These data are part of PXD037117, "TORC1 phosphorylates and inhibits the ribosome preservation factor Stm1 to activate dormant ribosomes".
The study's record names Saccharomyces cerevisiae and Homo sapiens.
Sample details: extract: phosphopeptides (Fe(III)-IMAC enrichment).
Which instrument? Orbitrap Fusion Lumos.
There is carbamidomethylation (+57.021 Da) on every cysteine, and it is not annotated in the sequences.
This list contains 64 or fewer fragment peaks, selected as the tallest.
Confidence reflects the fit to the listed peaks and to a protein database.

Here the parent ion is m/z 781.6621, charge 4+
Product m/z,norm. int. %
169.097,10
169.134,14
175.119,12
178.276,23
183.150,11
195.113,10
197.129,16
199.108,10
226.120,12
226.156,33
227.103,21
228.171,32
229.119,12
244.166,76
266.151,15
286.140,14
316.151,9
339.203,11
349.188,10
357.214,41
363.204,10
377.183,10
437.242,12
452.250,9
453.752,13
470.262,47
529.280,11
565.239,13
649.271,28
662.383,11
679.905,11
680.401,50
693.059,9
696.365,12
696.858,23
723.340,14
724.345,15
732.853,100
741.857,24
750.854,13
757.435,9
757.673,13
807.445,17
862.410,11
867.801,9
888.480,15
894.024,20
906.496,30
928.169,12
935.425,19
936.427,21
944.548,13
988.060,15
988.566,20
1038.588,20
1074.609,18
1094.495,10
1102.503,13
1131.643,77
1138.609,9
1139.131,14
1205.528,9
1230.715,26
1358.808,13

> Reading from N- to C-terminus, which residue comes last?
The residue is lysine (K).

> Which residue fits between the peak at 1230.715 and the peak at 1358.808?
Peak-to-peak difference 128.093; matches lysine (K), residue mass 128.095.

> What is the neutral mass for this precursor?
Result 3122.619 Da; calc: (m/z − 1.00728) × 4.

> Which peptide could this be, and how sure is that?
  VKEPS[Phospho]VQEATSTSDILKVPKPEPIPEPK (95%)

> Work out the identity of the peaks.
244.17	y2 +PK
470.26	y4 +PE
680.40	y6 +PI
906.50	y8 +PE
453.75	y8++
1131.64	y10 +PK
1230.72	y11 +V
1358.81	y12 +K
679.91	y12++
894.02	y16++
944.55	y17++ +T
988.06	y18++ +S
1038.59	y19++ +T
228.17	b2 +VK
357.21	b3 +E
226.16	y2-H2O
452.25	y4-H2O
662.38	y6-H2O
888.48	y8-H2O
339.20	b3-H2O
437.24	b4-NH3
169.13	int VP-CO
197.13	int VP
199.11	int EP-CO
227.10	int EP
229.12	int DI
316.15	int SDI
988.57	y18++ 13C